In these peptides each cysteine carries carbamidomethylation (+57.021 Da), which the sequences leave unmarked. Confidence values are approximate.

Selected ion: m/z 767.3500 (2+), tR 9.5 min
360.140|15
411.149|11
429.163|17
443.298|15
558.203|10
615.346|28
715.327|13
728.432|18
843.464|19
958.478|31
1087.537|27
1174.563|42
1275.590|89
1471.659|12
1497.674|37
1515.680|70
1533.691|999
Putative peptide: (fo)-TETSEDDLGDKAPK (80%)
Precursor neutral mass: 1532.685 Da
Peak labels:
mz,ion
360.14,b3
429.16,b4-18
443.30,y4
558.20,b5-18
615.35,y6
728.43,y7
843.46,y8
958.48,y9
1087.54,y10
1174.56,y11
1275.59,y12
1533.69,precursor

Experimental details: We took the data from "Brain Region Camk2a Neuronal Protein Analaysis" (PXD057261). Taxon: Mus musculus. Sample details: extract: BONCAT-labelled protein enrichment (DBCO beads). Protease used: trypsin. The peptides were measured on timsTOF Pro.